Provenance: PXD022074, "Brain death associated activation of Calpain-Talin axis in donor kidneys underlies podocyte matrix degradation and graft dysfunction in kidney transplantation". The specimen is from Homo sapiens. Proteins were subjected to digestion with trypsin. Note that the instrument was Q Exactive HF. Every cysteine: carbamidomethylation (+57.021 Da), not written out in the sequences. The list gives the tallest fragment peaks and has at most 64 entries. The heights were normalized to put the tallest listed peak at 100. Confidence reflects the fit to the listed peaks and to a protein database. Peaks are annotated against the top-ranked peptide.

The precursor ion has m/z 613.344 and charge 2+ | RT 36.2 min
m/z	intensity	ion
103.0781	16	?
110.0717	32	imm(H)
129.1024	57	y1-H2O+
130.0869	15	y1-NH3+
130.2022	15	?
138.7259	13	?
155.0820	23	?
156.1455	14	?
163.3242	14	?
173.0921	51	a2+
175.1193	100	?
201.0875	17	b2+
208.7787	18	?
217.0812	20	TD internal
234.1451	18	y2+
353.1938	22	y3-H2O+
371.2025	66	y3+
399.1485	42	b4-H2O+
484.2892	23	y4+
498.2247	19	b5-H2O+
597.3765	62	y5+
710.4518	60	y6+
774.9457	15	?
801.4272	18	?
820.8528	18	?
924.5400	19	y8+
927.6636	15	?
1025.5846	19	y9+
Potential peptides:
1) EATDVIIIHSK (99%)
Modified residues: none; Explained intensity: 66%; From protein: Aminopeptidase N (ANPEP, P15144); Location: 115-125; Organism: Homo sapiens; Precursor neutral mass: 1224.673 Da; Order not fixed by the main ion series: E1-A2, D4-V5, S10-K11